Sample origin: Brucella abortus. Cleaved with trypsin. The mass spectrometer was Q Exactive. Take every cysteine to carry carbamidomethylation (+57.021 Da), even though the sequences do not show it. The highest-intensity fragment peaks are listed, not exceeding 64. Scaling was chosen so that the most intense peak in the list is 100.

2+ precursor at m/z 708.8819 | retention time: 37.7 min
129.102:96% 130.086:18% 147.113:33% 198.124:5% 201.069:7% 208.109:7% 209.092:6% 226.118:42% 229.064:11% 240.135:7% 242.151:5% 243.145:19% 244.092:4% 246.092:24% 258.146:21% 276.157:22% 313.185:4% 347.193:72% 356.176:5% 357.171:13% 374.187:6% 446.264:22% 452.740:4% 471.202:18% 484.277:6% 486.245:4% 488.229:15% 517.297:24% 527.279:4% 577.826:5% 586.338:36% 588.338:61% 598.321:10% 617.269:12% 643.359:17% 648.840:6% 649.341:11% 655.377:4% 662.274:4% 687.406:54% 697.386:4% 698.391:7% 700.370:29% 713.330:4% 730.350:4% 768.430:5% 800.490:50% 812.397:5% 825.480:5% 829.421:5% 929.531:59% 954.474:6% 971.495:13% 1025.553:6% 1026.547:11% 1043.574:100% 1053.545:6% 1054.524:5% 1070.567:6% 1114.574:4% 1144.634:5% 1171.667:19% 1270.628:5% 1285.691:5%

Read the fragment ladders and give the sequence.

The precursor is at m/z 708.8819, its charge is 2+, and its neutral mass is 1415.749 Da.

From the C-terminus, the y series, with water plus one proton (19.018) as its origin:
y1 147.113: +128.095 = K
y2 276.157: +129.044 = E
y3 347.193: +71.036 = A
y4 446.264: +99.071 = V
y5 517.297: +71.033 = A
y6 588.338: +71.041 = A
y7 687.406: +99.068 = V
y8 800.490: +113.084 = L/I
y9 929.531: +129.041 = E
y10 1043.574: +114.043 = N
y11 1171.667: +128.093 = K
y12 1285.691: +114.024 = N
Taking the last y ion from MH+ leaves 131.07 = M

b ladder, starting at 1.007 for a proton, read from the N-terminus:
b2 246.092: +245.085 = possibly M + N (order not shown)
b3 374.187: +128.095 = K
b4 488.229: +114.042 = N
b5 617.269: +129.040 = E
b6 730.350: +113.081 = L/I
b7 829.421: +99.071 = V
b9 971.495: +142.074 = perhaps A + A
b10 1070.567: +99.072 = V
b12 1270.628: +200.061 = possibly A + E (order not shown)
The gap from the last b ion to the whole peptide (MH+, less water) is 128.12, which corresponds to K

The peptide that matches is MNKNELVAAVAEK, with a calculated mass of 1415.744 Da. Caveat: nothing in these steps tells L from I.

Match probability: 99%
Explained peaks:
129.102,y(1)-18
130.086,y(1)-17
147.113,y(1)
229.064,b(2)-17
242.151,int(VAA)
243.145,int(NK)
244.092,int(NE)
246.092,b(2)
258.146,y(2)-18
276.157,y(2)
313.185,int(AAVA)
347.193,y(3)
356.176,b(3)-18
357.171,b(6)-17^2+
374.187,b(3)
446.264,y(4)
471.202,b(4)-17
486.245,b(9)^2+
488.229,b(4)
517.297,y(5)
527.279,b(10)-17^2+
577.826,y(11)-17^2+
586.338,y(11)^2+
588.338,y(6)
617.269,b(5)
643.359,y(12)^2+
687.406,y(7)
700.370,prec-17^2+
713.330,b(6)-17
730.350,b(6)
800.490,y(8)
812.397,b(7)-17
829.421,b(7)
929.531,y(9)
954.474,b(9)-17
971.495,b(9)
1025.553,y(10)-18
1026.547,y(10)-17
1043.574,y(10)
1053.545,b(10)-17
1070.567,b(10)
1171.667,y(11)
1270.628,b(12)
1285.691,y(12)